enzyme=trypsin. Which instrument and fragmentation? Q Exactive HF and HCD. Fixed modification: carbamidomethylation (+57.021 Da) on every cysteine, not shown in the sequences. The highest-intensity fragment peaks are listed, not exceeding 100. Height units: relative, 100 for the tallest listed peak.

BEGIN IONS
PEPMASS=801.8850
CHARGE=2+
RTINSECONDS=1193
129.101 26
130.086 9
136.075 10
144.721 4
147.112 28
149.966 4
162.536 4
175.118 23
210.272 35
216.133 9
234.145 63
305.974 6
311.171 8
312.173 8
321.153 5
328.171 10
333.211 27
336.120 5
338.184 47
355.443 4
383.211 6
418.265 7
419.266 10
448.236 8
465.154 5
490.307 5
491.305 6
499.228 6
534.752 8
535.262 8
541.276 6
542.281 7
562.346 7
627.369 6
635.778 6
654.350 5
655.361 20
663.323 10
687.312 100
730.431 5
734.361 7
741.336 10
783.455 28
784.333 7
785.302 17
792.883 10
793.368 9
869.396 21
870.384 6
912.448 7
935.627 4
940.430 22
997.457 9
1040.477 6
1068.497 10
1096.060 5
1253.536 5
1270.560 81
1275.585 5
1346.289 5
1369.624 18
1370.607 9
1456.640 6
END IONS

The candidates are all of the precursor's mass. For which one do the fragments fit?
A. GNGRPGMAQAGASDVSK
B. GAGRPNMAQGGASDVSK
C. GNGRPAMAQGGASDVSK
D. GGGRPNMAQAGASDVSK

Final answer: D, GGGRPNMAQAGASDVSK.

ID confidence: confident, 99%
Peak annotations: 129.101: y1-H2O | 130.086: y1-NH3 | 147.112: y1 | 216.133: y2-H2O | 234.145: y2 | 328.171: b4 | 333.211: y3 | 448.236: y4 | 499.228: b11++ | 534.752: b12++ | 535.262: y5 | 635.778: b14++ | 663.323: y7 | 734.361: y8 | 741.336: b8 | 792.883: parent-H2O++ | 793.368: parent-NH3++ | 869.396: b9 | 940.430: b10 | 997.457: b11 | 1068.497: b12 | 1253.536: b14-NH3 | 1270.560: b14 | 1275.585: y13 | 1369.624: b15 | 1456.640: b16